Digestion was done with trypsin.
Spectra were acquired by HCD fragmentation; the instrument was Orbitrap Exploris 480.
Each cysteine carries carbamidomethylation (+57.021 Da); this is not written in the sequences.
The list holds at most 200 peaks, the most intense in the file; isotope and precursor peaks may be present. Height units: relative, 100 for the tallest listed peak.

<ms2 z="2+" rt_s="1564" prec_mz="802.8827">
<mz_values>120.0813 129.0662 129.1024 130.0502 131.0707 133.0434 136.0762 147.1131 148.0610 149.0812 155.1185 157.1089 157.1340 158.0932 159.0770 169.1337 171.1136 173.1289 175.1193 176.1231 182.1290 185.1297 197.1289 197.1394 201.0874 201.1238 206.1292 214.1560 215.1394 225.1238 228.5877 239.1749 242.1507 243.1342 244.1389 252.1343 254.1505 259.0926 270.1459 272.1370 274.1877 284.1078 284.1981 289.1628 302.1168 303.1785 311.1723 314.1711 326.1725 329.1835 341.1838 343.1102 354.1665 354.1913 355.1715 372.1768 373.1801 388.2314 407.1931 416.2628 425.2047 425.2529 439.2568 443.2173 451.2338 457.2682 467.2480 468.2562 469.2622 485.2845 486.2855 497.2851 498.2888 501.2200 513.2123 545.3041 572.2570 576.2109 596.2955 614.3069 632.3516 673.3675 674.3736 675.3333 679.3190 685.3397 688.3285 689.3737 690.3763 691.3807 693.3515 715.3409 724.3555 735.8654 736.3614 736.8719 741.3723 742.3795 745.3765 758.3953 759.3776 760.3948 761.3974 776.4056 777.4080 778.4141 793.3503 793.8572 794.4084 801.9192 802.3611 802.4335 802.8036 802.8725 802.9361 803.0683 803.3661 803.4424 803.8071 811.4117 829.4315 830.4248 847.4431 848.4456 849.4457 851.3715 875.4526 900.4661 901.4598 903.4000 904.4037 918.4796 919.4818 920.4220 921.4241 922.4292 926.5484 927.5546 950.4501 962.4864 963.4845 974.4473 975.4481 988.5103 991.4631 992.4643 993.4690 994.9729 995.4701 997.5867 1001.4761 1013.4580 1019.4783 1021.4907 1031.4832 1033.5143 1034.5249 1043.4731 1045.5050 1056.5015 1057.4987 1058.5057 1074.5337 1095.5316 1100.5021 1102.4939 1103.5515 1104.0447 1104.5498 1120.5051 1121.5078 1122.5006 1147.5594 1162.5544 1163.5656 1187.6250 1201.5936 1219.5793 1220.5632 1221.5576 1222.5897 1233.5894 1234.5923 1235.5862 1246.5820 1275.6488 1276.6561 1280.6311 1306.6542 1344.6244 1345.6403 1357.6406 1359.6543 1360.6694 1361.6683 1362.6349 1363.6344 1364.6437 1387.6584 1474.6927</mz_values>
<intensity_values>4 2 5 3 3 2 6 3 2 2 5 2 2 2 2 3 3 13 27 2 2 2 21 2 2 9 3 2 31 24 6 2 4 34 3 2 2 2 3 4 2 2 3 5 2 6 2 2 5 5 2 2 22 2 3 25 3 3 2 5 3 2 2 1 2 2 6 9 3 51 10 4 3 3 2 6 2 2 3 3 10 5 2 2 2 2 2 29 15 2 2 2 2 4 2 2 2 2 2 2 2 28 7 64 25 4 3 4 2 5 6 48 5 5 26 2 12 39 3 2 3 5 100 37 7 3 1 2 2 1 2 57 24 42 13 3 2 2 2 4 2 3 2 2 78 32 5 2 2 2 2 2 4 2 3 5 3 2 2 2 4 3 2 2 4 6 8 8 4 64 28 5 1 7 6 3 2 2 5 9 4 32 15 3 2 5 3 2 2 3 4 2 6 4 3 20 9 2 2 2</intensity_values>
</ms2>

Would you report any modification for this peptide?
Modifications to report: none.

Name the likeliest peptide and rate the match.
ELELEACSQELQR - 99%

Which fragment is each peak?
133.0434 = imm(C(cam)) | 157.1089 = y1-H2O | 158.0932 = y1-NH3 | 175.1193 = y1 | 176.1231 = y1 iso1 | 201.0874 = internal EA | 214.1560 = internal LQ-CO | 215.1394 = a2 | 225.1238 = b2-H2O | 242.1507 = internal LQ | 243.1342 = b2 | 244.1389 = b2 iso1 | 303.1785 = y2 | 314.1711 = internal LEA | 354.1665 = b3-H2O | 355.1715 = b3-H2O iso1 | 372.1768 = b3 | 373.1801 = b3 iso1 | 416.2628 = y3 | 443.2173 = internal ELEA | 467.2480 = b4-H2O | 545.3041 = y4 | 596.2955 = b5-H2O | 614.3069 = b5 | 673.3675 = y5 | 674.3736 = y5 iso1 | 685.3397 = b6 | 760.3948 = y6 | 761.3974 = y6 iso1 | 903.4000 = y7-NH3 | 920.4220 = y7 | 921.4241 = y7 iso1 | 922.4292 = y7 iso2 | 991.4631 = y8 | 992.4643 = y8 iso1 | 993.4690 = y8 iso2 | 1102.4939 = y9-H2O | 1120.5051 = y9 | 1121.5078 = y9 iso1 | 1233.5894 = y10 | 1234.5923 = y10 iso1 | 1235.5862 = y10 iso2 | 1344.6244 = y11-H2O | 1362.6349 = y11 | 1363.6344 = y11 iso1 | 1364.6437 = y11 iso2

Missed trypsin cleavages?
None present.

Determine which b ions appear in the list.
b2, b3, b5 and b6.

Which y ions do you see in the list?
y1, y2, y3, y4, y5, y6, y7, y8, y9, y10 and y11.

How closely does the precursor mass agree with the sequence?
Theory gives m/z 802.8829; the error is then -0.2 ppm.